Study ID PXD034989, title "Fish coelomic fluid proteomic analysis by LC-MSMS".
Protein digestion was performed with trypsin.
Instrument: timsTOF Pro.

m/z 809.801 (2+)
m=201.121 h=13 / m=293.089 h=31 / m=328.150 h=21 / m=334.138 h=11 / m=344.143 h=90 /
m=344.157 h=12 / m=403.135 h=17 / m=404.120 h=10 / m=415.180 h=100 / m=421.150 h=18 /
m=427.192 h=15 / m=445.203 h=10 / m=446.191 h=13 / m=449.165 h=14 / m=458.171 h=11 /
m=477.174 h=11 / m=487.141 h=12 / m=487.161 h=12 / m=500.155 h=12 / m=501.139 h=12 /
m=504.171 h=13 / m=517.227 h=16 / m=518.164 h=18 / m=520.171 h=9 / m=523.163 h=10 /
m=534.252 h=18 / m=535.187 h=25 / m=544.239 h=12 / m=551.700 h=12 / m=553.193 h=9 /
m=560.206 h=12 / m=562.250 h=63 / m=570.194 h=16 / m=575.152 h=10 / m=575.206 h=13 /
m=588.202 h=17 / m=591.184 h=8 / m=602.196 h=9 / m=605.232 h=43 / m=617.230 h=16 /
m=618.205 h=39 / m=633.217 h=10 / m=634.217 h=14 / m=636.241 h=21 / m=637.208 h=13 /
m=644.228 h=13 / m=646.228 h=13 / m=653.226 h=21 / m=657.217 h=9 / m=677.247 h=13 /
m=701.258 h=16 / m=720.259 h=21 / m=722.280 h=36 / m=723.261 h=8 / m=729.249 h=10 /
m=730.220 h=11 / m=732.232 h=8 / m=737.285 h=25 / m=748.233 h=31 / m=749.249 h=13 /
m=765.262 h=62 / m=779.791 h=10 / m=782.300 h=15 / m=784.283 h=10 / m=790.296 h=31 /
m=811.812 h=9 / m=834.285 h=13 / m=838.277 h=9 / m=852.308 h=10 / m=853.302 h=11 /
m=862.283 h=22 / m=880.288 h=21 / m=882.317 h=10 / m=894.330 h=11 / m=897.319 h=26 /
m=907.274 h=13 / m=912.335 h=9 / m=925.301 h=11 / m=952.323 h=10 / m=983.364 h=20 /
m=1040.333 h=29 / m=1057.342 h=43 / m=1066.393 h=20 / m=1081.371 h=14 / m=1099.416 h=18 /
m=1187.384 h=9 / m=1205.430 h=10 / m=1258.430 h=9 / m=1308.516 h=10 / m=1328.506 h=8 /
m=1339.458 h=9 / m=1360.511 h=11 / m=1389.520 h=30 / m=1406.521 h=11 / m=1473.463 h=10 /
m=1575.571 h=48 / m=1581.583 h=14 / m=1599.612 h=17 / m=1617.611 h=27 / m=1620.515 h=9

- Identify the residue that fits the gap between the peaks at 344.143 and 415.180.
  Here the gap is 71.037, a match for alanine (A) with its residue mass of 71.037.

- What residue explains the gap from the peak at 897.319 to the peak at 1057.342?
  The spacing of 160.023 matches cysteine (C) with carbamidomethylation, whose residue mass is 160.031.

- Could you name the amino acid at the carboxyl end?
  The residue is asparagine (N).

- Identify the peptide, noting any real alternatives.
  1) DIDAFC[Carbamidomethyl]C[Carbamidomethyl]TTNQC[Carbamidomethyl]N (99%)

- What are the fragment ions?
  293.089 y2, 421.150 y3, 535.187 y4, 636.241 y5, 737.285 y6, 897.319 y7, 1057.342 y8, 344.143 b3, 415.180 b4, 562.250 b5, 722.280 b6, 882.317 b7, 983.364 b8, 404.120 y3-NH3, 518.164 y4-NH3, 720.259 y6-NH3, 880.288 y7-NH3, 1040.333 y8-NH3, 1187.384 y9-NH3, 1258.430 y10-NH3, 544.239 b5-H2O, 1066.393 b9-H2O, 1308.516 b11-H2O, 201.121 a2, 534.252 a5, 334.138 internal-DAF, 344.157 internal-TNQ, 445.203 internal-TTNQ, 477.174 internal-C[Carbamidomethyl]TTN, 523.163 internal-C[Carbamidomethyl]C[Carbamidomethyl]TT

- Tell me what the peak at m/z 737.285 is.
  That peak, m/z 737.285, is y6: the last 6 residues (TTNQCN), charge 1+.

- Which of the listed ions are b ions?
  b3, b4, b5, b6, b7 and b8.

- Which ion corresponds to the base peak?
  That peak, m/z 415.180, is b4: the first 4 residues (DIDA), charge 1+.